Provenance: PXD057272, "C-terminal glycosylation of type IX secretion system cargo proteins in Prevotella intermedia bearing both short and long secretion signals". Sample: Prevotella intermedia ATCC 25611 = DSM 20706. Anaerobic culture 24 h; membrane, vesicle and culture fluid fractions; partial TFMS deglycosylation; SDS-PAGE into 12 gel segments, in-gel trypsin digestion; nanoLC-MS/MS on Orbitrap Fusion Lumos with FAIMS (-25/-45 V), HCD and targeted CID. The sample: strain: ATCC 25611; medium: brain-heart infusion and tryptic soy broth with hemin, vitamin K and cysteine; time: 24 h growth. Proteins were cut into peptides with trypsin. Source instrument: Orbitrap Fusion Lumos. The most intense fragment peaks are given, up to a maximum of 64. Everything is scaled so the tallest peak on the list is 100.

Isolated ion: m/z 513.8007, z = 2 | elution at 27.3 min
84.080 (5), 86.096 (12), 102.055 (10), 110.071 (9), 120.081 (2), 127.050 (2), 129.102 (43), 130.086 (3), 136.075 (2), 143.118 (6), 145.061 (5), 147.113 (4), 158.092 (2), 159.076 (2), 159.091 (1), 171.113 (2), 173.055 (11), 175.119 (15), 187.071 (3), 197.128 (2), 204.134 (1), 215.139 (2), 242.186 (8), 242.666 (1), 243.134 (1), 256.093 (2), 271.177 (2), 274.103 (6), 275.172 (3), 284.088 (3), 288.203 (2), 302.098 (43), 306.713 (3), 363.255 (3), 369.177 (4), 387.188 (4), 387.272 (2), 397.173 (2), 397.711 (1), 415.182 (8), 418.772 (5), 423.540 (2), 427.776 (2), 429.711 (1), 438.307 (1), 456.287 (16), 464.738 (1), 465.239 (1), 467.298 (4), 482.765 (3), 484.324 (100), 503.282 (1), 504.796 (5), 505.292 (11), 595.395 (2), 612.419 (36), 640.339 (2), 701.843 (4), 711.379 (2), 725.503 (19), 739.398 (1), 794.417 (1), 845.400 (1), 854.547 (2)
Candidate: N[+0.9840]GELKPVIR
Estimated confidence: high
Calculated monoisotopic mass: 1025.5869 Da
Precursor mass error: -0.1 ppm
Matched intensity: 78%
Bonds covered: 8 of 8
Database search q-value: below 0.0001
Neutral mass: 1025.587 Da
Order not fixed by the main ion series: none
Assigned peaks: 84.080 (K-NH3 immonium) | 86.096 (L/I immonium) | 102.055 (E immonium) | 145.061 (a2+) | 158.092 (y1-NH3+) | 159.076 (GE-CO internal) | 173.055 (b2+) | 175.119 (y1+) | 187.071 (GE internal) | 197.128 (PV internal) | 215.139 (EL-CO internal) | 242.186 (LK internal) | 242.666 (y4++) | 243.134 (EL internal) | 271.177 (y2-NH3+) | 274.103 (a3+) | 284.088 (b3-H2O+) | 288.203 (y2+) | 302.098 (b3+) | 306.713 (y5++) | 363.255 (y6++) | 387.188 (a4+) | 387.272 (y3+) | 397.173 (b4-H2O+) | 415.182 (b4+) | 418.772 (y7-H2O++) | 427.776 (y7++) | 438.307 (LKPV internal) | 456.287 (y8++) | 467.298 (y4-NH3+) | 484.324 (y4+) | 504.796 (precursor-H2O++) | 505.292 (precursor-NH3++) | 595.395 (y5-NH3+) | 612.419 (y5+) | 725.503 (y6+) | 739.398 (b7+) | 854.547 (y7+)